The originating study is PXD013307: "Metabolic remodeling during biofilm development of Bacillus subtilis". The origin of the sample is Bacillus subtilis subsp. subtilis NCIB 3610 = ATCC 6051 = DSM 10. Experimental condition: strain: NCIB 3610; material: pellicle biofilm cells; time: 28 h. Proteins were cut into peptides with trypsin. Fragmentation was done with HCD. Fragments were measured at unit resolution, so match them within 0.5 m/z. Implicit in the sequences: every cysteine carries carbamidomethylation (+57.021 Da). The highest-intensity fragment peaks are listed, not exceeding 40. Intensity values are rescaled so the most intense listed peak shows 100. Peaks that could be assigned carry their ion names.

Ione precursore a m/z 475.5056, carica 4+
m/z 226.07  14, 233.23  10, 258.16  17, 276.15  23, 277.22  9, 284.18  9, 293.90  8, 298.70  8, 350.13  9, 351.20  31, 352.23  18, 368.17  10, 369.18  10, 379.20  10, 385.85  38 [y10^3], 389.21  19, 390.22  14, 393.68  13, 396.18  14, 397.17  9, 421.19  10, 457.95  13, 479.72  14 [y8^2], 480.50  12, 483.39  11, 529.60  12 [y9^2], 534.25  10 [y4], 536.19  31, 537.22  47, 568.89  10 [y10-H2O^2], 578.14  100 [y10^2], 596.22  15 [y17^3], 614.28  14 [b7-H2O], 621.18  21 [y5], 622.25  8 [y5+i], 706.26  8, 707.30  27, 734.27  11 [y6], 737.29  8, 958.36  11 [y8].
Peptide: ISTAGTTIPVSHISSNWK [high]
Mods: none
Molecular formula: C84H135N23O27
Precursor error: +1.8 ppm
Bond coverage: 7 of 17
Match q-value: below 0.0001
Source protein: Iron-uptake system-binding protein (feuA, P40409)
Order taken from the database: S2-I8, S11-H12, S15-K18